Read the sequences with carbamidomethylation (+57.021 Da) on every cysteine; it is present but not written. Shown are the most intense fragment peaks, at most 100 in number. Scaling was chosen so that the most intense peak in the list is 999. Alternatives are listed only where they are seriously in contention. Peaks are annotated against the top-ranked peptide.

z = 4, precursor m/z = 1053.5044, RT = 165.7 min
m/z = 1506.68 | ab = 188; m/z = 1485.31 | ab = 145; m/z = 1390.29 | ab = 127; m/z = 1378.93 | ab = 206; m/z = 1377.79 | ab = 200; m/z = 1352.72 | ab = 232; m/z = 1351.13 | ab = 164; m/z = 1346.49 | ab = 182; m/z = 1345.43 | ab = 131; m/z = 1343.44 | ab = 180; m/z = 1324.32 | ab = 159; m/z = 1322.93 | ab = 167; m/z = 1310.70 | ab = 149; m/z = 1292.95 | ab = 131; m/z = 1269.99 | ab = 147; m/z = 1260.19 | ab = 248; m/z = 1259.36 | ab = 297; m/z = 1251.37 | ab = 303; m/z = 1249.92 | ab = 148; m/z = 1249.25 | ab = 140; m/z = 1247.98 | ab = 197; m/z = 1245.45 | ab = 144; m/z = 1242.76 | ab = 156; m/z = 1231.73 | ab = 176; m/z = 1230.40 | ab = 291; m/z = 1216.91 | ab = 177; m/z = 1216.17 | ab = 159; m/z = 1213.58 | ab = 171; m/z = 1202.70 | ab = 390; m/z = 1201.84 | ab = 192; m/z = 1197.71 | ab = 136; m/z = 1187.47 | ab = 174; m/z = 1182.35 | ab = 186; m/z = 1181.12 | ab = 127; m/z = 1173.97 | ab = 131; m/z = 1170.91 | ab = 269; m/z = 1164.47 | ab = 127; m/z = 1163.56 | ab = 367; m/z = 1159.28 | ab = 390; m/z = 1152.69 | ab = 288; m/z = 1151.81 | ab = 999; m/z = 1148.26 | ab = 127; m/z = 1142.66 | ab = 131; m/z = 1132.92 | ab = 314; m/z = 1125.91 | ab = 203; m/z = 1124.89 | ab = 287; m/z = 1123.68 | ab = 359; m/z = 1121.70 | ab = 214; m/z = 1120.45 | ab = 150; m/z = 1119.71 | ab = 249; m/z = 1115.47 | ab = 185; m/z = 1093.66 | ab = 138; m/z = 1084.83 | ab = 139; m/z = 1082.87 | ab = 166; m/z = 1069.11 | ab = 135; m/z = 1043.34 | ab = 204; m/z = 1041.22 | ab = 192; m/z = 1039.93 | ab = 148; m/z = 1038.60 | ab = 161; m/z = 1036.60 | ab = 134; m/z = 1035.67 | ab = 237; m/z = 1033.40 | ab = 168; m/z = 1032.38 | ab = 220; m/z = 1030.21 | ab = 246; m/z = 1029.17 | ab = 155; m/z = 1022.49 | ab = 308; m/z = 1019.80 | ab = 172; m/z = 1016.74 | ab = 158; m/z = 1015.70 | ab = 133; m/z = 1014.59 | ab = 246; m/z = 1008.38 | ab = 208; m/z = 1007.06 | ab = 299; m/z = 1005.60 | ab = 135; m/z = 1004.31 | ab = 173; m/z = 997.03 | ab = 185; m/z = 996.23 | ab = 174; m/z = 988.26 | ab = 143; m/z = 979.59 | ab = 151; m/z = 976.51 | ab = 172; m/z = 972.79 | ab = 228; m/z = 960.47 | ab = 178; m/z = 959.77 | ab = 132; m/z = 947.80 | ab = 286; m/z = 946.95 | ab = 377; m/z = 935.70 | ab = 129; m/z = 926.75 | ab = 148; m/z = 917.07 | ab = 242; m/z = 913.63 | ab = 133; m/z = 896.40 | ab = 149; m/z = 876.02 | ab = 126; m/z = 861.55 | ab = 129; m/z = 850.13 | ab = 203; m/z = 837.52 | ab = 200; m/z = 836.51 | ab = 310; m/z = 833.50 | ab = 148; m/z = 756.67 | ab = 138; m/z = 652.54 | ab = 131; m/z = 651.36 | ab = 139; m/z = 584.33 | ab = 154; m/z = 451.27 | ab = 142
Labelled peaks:
1123.68 → y19^2+
1151.81 → y20^2+
1202.70 → y21^2+
1352.72 → y23^2+
1119.71 → b10
1377.79 → b12
1506.68 → b13
1038.60 → y9-18 or b18-18^2+
1378.93 → b12 13C
Ranking:
- YFAHSILTVSEEEWNTGETYTCVVAHEALPN[Deamidated]RVTER selected as M+1, probability 0.65
- YFAHSILTVSEEEWN[Deamidated]TGETYTCVVAHEALPNRVTER selected as M+1, probability 0.15
Neutral mass: 4209.988 Da (M+1 peak)

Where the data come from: The origin of the sample is Homo sapiens. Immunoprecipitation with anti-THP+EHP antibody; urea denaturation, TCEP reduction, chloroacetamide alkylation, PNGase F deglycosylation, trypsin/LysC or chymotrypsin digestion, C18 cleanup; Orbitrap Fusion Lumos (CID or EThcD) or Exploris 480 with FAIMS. Sample conditions: method: Orbitrap Fusion Lumos, trypsin digest, CID. Cleaved with trypsin. The spectra were recorded with CID fragmentation. Fragments were measured at unit resolution, so match them within 0.5 m/z.